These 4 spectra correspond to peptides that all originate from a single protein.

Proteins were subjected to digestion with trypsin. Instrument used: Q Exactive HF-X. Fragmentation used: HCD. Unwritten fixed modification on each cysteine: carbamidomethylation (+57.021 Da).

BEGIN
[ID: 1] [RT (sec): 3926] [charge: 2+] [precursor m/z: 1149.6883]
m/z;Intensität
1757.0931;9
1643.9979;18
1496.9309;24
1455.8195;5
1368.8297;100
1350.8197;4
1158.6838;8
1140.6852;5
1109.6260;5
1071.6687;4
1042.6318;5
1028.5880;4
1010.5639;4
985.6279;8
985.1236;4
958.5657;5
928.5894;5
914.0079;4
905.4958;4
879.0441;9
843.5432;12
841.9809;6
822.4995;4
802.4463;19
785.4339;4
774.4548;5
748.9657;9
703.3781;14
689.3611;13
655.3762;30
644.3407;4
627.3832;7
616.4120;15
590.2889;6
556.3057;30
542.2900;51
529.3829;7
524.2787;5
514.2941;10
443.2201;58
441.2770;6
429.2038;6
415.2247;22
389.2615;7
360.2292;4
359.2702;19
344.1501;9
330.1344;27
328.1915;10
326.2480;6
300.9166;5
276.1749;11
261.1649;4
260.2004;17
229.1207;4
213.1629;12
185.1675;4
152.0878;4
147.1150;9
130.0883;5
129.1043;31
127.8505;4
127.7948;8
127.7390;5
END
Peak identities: y1 at 147.1150, y2 at 260.2004, y3 at 359.2702, y5 at 529.3829, y6 at 616.4120, y8 at 843.5432, y9 at 958.5657, y11 at 1158.6838, y13 at 1368.8297, y14 at 1496.9309, y14 2+ at 748.9657, y15 at 1643.9979, y15 2+ at 822.4995, y16 at 1757.0931, y16 2+ at 879.0441, y18 2+ at 985.1236, y19 2+ at 1042.6318, b3 at 330.1344, b4 at 443.2201, b5 at 542.2900, b6 at 655.3762, b7 at 802.4463, b10 at 1140.6852, b13 at 1455.8195, b14 2+ at 785.4339, b15 2+ at 841.9809, b17 2+ at 914.0079, y1-H2O at 129.1043, y1-NH3 at 130.0883, y12-H2O 2+ at 627.3832, y13-H2O at 1350.8197, b5-H2O at 524.2787, b9-NH3 at 1010.5639, b17-NH3 2+ at 905.4958, a4 at 415.2247, a5 at 514.2941, a7 at 774.4548, int. IV-CO at 185.1675, int. IV at 213.1629, int. DI at 229.1207, int. LF at 261.1649, int. FK at 276.1749, int. IVL at 326.2480, int. DIV at 328.1915, int. DDI at 344.1501, int. LFK at 389.2615, int. DIVL at 441.2770, y18 2+ 13C at 985.6279
Rank 1: VDDIVLFKPLSLDNISGIVLK
ID confidence: near certain, 99%
Runners-up: none

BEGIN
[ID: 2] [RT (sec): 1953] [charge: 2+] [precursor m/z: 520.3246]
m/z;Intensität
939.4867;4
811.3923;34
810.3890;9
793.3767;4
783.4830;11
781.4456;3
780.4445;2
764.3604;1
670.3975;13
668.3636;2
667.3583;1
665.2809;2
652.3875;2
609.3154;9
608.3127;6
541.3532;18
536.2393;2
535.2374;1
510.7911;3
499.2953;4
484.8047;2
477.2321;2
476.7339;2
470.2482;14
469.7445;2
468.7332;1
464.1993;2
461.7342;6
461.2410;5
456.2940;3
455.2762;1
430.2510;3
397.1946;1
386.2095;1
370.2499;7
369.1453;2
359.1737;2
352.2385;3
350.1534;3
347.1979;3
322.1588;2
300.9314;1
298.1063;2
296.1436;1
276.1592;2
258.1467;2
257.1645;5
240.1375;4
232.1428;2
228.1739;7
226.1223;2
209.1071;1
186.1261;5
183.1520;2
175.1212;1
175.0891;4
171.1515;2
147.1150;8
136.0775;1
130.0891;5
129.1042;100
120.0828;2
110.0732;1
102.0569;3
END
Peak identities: y1 at 175.1212, y2 at 232.1428, y5 at 541.3532, y6 at 670.3975, y7 at 783.4830, y8 2+ at 456.2940, y9 2+ at 484.8047, b3 at 257.1645, b4 at 370.2499, b5 at 499.2953, y6-H2O at 652.3875, b3-NH3 at 240.1375, b4-H2O at 352.2385, imm. E at 102.0569
Rank 1: AGKIEPVIGR
ID confidence: near certain, 99%
Runners-up: none

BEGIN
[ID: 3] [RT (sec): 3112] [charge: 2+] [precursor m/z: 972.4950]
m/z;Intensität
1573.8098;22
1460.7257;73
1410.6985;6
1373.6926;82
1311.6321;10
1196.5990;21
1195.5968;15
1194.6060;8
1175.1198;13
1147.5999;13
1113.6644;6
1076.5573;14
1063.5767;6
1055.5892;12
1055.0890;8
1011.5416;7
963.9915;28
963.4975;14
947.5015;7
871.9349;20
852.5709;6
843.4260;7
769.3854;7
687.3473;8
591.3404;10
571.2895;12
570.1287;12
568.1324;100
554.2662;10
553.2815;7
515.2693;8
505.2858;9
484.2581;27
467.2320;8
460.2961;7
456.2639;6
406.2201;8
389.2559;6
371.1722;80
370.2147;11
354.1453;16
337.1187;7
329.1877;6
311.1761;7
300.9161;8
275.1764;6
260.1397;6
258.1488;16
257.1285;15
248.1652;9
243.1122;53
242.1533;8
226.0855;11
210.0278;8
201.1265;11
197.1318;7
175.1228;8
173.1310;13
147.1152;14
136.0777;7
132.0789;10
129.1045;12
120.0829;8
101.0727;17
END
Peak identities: y1 at 175.1228, y3 at 389.2559, y4 at 460.2961, y5 at 591.3404, y9 at 1076.5573, y10 at 1147.5999, y12 at 1373.6926, y12 2+ at 687.3473, y13 at 1460.7257, y14 at 1573.8098, b2 at 243.1122, b3 at 371.1722, b4 at 484.2581, b5 at 571.2895, b2-NH3 at 226.0855, b3-NH3 at 354.1453, b4-NH3 at 467.2320, b5-H2O at 553.2815, b5-NH3 at 554.2662, a4 at 456.2639, int. QI at 242.1533, int. QQ at 257.1285, int. QIS-H2O at 311.1761, int. QIS at 329.1877, int. QQI at 370.2147, imm. Q at 101.0727
Rank 1: NQQISPEAEEQVMATLR
ID confidence: near certain, 99%
Runners-up: none
Apparently also in the isolation window: TVGFGAVDPSKDFDVMQK (2+, m/z 970.99): y1 at 147.1152, b2 at 201.1265, b3 at 258.1488, y2 at 275.1764, y3 at 406.2201, y4 at 505.2858, y10 at 1194.6060

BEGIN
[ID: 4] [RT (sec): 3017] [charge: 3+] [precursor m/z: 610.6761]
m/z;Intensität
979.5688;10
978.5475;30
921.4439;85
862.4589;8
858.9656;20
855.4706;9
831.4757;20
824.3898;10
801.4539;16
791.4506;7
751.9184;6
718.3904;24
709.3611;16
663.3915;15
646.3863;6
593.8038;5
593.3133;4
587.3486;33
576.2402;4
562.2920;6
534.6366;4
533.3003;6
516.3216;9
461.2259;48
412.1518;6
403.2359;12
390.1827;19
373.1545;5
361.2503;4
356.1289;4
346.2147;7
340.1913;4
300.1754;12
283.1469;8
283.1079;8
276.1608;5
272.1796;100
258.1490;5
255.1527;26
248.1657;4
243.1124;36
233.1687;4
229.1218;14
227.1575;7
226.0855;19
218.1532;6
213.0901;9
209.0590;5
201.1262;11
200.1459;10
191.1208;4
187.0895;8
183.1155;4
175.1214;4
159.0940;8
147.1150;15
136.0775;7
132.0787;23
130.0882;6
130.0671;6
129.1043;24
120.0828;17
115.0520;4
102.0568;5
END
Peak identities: y1 at 147.1150, y2 at 276.1608, y4 at 533.3003, y5 at 646.3863, y7 at 862.4589, y12 2+ at 751.9184, y13 2+ at 801.4539, y13 3+ at 534.6366, y14 2+ at 858.9656, b2 at 229.1218, b7 at 855.4706, y1-H2O at 129.1043, y1-NH3 at 130.0882, y2-H2O at 258.1490, a2 at 201.1262, imm. E at 102.0568
Rank 1: LDVLREELSELKEEK
ID confidence: near certain, 99%
Runners-up: none

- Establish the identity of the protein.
  Chaperone protein ClpB (clpB, A0A2X0QM83, Brochothrix thermosphacta).

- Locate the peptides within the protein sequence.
  AGKIEPVIGR (173-182), LDVLREELSELKEEK (440-454), NQQISPEAEEQVMATLR (733-749), VDDIVLFKPLSLDNISGIVLK (760-780).

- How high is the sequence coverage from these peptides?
  The coverage comes to 63 of 862 residues, or 7%.